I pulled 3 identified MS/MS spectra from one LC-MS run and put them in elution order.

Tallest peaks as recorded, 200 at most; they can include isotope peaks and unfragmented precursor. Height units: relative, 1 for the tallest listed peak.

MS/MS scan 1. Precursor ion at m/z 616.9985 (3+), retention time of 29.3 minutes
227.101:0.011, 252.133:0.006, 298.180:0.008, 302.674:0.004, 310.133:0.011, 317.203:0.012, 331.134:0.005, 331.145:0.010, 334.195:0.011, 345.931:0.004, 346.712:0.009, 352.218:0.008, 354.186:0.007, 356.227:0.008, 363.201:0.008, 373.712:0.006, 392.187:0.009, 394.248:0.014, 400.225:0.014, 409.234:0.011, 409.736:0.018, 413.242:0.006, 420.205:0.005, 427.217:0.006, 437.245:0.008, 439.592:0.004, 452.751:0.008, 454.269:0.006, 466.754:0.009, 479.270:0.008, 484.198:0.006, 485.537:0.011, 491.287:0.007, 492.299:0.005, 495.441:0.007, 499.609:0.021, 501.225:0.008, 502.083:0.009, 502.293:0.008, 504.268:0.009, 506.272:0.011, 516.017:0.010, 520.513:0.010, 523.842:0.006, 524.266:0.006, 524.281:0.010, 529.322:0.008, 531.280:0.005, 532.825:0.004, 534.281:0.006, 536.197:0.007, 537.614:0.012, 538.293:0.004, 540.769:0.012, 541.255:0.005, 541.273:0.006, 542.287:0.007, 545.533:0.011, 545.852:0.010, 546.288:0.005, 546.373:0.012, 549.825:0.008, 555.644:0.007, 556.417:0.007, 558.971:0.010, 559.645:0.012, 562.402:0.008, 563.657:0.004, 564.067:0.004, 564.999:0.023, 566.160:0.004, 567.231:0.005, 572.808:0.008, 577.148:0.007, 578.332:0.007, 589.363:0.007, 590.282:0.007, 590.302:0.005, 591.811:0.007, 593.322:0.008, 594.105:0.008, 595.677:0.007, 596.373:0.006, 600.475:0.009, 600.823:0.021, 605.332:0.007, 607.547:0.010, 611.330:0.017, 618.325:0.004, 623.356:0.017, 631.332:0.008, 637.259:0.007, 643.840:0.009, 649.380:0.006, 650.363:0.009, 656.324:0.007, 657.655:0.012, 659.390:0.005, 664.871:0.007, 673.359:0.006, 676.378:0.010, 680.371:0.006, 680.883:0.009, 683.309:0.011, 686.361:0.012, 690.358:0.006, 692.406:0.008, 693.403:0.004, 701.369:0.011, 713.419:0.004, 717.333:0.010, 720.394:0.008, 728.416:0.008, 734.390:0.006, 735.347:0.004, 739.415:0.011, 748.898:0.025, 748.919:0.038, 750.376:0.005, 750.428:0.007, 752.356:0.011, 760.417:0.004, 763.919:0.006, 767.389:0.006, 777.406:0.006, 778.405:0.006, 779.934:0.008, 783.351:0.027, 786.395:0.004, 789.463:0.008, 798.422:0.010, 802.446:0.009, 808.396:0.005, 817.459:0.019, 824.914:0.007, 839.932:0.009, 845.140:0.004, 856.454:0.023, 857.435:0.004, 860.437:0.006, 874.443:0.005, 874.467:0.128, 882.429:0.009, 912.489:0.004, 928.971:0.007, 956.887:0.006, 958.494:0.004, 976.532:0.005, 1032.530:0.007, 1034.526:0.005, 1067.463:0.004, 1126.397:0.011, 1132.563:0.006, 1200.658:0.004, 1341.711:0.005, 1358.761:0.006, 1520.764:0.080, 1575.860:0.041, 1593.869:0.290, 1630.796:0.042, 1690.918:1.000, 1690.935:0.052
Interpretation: ASPPPAKPASAPTEITWK, 0.90
Molecular formula: C85H133N21O25
Bonds covered: 12 of 17
Stretches of unproven order: P5-A6, E14-K18
Assigned peaks:
  363.201 int PPPA
  373.712 b8 2+
  394.248 int PPAK
  400.225 b9-H2O 2+
  409.234 b9 2+
  452.751 b10 2+
  479.270 b11-H2O 2+
  529.322 y4-H2O
  542.287 int PTEIT
  591.811 y11-H2O 2+
  593.322 y17 3+
  600.823 y11 2+
  611.330 precursor-NH3 3+
  649.380 b7
  664.871 y12 2+
  676.378 y5
  728.416 b8-H2O
  748.919 y14 2+
  777.406 y6
  778.405 y6 M+1
  789.463 a9
  817.459 b9
  856.454 y7-H2O
  857.435 y7-NH3
  874.467 y7
  958.494 b11-NH3
  1032.530 y9
  1575.860 y15-H2O
  1593.869 y15
  1690.918 y16

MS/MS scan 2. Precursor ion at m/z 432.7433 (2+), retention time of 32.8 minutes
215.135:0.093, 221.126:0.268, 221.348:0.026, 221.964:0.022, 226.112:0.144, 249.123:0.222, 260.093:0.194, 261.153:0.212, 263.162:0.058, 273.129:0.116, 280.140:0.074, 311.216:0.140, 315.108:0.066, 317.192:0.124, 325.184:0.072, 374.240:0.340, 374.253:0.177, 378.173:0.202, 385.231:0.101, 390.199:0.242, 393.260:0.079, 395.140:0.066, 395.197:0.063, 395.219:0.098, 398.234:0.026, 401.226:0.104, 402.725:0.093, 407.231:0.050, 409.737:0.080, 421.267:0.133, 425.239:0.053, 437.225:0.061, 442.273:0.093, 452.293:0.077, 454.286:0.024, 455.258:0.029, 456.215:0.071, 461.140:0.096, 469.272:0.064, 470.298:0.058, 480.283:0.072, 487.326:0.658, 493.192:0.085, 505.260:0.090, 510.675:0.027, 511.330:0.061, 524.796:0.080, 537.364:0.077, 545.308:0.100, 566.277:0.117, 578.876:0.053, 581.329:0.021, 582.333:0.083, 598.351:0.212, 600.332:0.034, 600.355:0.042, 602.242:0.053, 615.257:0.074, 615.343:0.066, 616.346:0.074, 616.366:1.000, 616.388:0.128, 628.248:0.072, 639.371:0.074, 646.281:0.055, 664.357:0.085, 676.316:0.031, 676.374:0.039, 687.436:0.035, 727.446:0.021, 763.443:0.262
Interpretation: TFELLNK, 0.99
Molecular formula: C40H65N9O12
Bonds covered: 5 of 6
Stretches of unproven order: N6-K7
Assigned peaks:
  221.126 a2
  249.123 b2
  261.153 y2
  374.240 y3
  378.173 b3
  470.298 y4-NH3
  487.326 y4
  598.351 y5-H2O
  616.366 y5
  763.443 y6

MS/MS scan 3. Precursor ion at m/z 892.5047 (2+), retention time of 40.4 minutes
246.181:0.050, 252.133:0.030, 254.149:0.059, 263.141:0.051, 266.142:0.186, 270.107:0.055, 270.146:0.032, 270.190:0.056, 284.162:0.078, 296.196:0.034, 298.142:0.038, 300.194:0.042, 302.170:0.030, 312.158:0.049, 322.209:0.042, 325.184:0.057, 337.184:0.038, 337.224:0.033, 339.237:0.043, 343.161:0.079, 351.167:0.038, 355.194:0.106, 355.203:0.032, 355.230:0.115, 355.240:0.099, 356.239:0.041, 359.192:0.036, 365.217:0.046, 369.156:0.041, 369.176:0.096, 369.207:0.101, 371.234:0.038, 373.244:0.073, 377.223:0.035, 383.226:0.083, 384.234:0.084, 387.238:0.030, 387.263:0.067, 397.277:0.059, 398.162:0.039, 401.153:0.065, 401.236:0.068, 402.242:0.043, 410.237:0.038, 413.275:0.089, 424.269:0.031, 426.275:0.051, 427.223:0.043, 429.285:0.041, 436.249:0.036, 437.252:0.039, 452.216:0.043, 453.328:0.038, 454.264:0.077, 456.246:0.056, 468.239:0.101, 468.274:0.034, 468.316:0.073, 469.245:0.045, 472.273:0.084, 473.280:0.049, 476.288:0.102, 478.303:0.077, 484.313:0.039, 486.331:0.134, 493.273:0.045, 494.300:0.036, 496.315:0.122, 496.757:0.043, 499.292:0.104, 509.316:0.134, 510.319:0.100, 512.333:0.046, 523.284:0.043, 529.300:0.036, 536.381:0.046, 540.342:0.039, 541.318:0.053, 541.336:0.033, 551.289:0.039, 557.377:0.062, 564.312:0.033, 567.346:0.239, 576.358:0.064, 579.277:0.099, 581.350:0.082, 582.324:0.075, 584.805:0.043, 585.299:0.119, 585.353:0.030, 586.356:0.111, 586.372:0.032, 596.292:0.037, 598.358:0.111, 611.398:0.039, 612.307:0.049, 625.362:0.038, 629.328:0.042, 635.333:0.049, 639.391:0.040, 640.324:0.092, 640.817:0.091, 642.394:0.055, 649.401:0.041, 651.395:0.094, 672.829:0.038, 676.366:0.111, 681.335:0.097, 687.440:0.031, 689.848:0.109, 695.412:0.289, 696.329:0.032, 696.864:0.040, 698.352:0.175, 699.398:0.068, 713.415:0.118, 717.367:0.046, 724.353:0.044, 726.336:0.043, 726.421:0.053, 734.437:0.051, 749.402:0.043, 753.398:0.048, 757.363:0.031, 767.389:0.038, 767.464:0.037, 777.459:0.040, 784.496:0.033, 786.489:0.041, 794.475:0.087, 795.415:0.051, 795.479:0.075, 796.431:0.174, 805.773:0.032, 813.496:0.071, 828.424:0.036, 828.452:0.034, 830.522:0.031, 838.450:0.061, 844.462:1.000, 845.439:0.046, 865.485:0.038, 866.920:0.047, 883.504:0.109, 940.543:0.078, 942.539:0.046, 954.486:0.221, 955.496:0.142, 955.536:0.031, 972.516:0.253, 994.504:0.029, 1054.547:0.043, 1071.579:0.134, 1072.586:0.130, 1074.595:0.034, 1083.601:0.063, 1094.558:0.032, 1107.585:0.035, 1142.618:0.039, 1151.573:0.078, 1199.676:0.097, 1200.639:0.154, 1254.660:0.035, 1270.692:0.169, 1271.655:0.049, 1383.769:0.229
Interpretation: LTSVLAGAVQPGDVVMVK, 0.90
Molecular formula: C79H138N20O24S
Bonds covered: 11 of 17
Stretches of unproven order: L1-S3, P11-V14, V17-K18
Assigned peaks:
  246.181 y2
  270.107 int PGD
  284.162 b3-H2O
  300.194 int SVL
  302.170 b3
  325.184 int VQP
  369.176 int PGDV
  373.244 a4
  377.223 y3
  383.226 b4-H2O
  401.236 b4
  476.288 y4
  496.315 b5-H2O
  567.346 b6-H2O
  585.353 b6
  642.394 b7
  695.412 b8-H2O
  713.415 b8
  794.475 b9-H2O
  795.479 b9-H2O M+1
  844.462 y8
  883.504 precursor-H2O 2+
  940.543 b10
  972.516 y9
  1054.547 y10-NH3
  1071.579 y10
  1072.586 y10 M+1
  1142.618 y11
  1270.692 y13
  1383.769 y14

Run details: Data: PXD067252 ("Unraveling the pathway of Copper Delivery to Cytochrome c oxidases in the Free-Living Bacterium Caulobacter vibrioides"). The sample was sourced from Caulobacter vibrioides NA1000. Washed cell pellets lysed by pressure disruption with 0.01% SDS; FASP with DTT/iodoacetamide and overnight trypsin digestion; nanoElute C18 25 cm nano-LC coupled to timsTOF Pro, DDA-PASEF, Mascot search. Sample details: strain: NA1000; material: whole cells. Cleavage enzyme: trypsin. The experiment used timsTOF Pro as its mass spectrometer.